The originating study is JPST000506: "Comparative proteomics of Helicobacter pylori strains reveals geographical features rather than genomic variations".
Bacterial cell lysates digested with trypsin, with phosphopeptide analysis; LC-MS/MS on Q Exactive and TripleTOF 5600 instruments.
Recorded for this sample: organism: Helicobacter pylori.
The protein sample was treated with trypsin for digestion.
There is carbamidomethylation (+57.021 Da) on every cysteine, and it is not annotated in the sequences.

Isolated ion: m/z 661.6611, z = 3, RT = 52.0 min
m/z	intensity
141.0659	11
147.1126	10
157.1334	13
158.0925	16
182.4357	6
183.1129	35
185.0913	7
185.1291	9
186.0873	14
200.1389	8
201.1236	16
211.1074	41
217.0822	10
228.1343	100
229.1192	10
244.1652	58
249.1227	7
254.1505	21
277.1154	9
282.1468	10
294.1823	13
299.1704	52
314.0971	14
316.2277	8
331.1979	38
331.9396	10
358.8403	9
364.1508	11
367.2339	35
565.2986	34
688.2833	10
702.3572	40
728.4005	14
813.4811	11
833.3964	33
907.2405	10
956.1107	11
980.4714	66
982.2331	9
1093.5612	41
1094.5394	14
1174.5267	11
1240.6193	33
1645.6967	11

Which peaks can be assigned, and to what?
147.1126 -> y1; 244.1652 -> y2; 331.1979 -> y3; 565.2986 -> y5; 702.3572 -> y6; 833.3964 -> y7; 980.4714 -> y8; 1093.5612 -> y9; 1240.6193 -> y10; 228.1343 -> b2; 299.1704 -> b3; 211.1074 -> b2-NH3; 282.1468 -> b3-NH3; 200.1389 -> a2; 157.1334 -> internal AL-CO; 158.0925 -> internal NA-CO; 185.0913 -> internal SP; 185.1291 -> internal AL; 186.0873 -> internal NA; 201.1236 -> internal LD-CO; 217.0822 -> internal SE; 229.1192 -> internal LD; 364.1508 -> internal SEF

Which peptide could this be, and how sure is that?
INALDSEFIFMHAYSPK
Probability correct: 99%

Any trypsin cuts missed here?
No.

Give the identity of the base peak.
Peak at m/z 228.1343, assigned b2: the first 2 residues (IN), charge 1+.

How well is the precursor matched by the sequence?
Calculated m/z 661.6609 implies an error of +0.3 ppm.

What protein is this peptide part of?
Type IV secretion system protein CagE (cagE, Q48252, Helicobacter pylori), residues 414 to 430.